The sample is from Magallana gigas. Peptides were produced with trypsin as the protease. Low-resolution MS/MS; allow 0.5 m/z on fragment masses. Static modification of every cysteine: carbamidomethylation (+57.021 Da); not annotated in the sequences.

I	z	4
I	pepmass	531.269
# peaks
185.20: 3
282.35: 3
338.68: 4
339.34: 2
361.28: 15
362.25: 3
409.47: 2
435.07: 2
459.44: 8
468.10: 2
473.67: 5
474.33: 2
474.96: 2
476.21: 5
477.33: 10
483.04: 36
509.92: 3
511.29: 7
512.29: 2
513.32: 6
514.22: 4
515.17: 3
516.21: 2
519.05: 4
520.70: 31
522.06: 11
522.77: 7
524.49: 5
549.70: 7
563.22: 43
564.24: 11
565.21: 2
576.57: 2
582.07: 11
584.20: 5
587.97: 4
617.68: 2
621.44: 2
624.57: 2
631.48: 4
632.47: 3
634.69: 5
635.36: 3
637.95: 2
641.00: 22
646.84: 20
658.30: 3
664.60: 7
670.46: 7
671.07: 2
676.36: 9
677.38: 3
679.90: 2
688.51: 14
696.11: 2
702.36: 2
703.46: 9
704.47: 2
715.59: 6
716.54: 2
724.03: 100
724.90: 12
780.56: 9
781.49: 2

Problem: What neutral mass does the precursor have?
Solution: 2121.047 Da = 4 × (m/z − 1.00728).

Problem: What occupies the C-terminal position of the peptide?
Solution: R = arginine.

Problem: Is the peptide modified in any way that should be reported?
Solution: No, none to report.

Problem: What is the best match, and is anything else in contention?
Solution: {"LAQKEQEKYEQALSDWR": "99%"}

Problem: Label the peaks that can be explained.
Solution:
ion	m/z
b2	185.20
y2	361.28
y2+i	362.25
b11^3	459.44
y3	476.21
b12^3	483.04
b13^3	520.70
y4	563.22
y4+i	564.24
y15^3	646.84
y5-H2O	658.30
y5	676.36
y5+i	677.38
b11^2	688.51
b12^2	724.03
b13^2	780.56

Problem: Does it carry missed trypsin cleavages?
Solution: The missed-cleavage count is 2, with no cut after K4 and K8.

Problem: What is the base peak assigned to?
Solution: The peak at m/z 724.03 is b12^2: the first 12 residues (LAQKEQEKYEQA), charge 2+.

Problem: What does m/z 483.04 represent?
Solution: m/z 483.04 is labelled b12^3, which refers to the first 12 residues (LAQKEQEKYEQA), charge 3+.

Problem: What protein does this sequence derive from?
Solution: HMGB1 (CGI_10028136, K1S3G2), residues 149 to 165; the same sequence is also encoded elsewhere (other genes: 6).